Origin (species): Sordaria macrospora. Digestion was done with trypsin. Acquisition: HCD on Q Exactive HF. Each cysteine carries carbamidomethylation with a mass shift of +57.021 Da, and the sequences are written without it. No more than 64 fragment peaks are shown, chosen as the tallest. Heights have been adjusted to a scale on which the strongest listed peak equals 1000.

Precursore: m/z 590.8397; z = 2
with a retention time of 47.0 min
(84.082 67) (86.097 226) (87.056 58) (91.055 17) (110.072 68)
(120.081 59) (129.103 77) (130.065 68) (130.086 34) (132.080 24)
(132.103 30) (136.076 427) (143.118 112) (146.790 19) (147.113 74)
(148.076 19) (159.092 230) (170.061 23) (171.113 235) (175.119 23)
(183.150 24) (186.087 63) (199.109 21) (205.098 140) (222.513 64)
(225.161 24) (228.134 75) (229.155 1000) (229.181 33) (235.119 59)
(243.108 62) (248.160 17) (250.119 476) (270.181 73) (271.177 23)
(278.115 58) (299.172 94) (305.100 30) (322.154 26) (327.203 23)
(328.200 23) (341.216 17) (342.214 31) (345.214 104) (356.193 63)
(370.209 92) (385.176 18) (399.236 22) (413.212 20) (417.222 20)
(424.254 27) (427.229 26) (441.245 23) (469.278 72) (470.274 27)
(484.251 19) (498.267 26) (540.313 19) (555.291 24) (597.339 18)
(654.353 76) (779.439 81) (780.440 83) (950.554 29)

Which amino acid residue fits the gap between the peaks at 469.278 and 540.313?
A residue mass of 71.037, that of alanine (A), matches the observed gap of 71.035.

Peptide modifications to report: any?
Modifications to report: none.

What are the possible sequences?
AVVAGAAGGIGQPL
Probability correct: 99%
Other possibilities: -

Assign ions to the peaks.
229.155	y2
171.113	b2
86.097	immonium L/I
143.118	a2
299.172	int(IGQ)
654.353	b9
228.134	int(VAG)
270.181	b3
469.278	b6
186.087	int(AGG)
356.193	int(GIGQ)
132.103	y1
327.203	int(VVAG)
540.313	b7
597.339	b8
341.216	b4

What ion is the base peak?
m/z 229.155 is identified as y2, representing the last 2 residues (PL), charge 1+.

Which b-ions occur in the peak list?
b2, b3, b4, b6, b7, b8 and b9.

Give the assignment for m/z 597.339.
m/z 597.339 is due to b8, that is, the first 8 residues (AVVAGAAG), charge 1+.